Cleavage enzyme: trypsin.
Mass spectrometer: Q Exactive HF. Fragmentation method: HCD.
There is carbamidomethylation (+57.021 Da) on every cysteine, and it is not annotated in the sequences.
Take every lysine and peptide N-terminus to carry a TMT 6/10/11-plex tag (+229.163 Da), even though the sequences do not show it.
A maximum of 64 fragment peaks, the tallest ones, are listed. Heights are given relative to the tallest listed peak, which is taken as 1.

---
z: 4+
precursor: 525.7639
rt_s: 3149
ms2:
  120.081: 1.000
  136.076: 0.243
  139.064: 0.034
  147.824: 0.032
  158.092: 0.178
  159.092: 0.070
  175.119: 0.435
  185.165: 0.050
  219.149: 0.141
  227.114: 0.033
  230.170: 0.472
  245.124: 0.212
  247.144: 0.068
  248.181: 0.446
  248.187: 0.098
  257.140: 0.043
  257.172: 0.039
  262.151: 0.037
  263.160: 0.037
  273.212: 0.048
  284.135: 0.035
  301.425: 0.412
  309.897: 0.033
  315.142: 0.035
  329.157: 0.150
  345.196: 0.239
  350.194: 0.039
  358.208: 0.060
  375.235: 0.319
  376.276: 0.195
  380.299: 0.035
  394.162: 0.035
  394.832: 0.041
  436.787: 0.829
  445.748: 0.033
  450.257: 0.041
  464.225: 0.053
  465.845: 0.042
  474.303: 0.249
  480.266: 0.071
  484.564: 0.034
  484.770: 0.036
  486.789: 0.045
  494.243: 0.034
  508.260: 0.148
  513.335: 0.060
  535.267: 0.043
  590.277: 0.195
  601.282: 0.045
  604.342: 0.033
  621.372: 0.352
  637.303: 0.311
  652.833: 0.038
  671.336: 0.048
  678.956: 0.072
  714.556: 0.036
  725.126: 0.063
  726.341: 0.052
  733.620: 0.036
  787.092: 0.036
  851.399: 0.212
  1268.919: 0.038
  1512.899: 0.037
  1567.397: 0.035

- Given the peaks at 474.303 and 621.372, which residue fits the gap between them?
  The match is phenylalanine (F): gap 147.069, residue mass 147.068.

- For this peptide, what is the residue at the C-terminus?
  Arginine [R].

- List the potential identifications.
  1) DYEVDGRDYHFVISR, 0.99

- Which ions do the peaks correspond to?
    175.12 y1+
  262.15 y2+
  375.24 y3+
  474.30 y4+
  621.37 y5+
  345.20 b1+
  508.26 b2+
  637.30 b3+
  851.40 b5+
  590.28 b8++
  158.09 y1-NH3+
  245.12 y2-NH3+
  358.21 y3-NH3+
  604.34 y5-NH3+
  480.27 a2+
  219.15 internal-FV-CO
  247.14 internal-FV
  329.16 internal-DGR
  120.08 imm F
  136.08 imm Y
  230.17 cleaved tag

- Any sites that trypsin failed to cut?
  It contains 1, located after R7.

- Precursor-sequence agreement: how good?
  The error is -0.5 ppm relative to the theoretical m/z of 525.7642.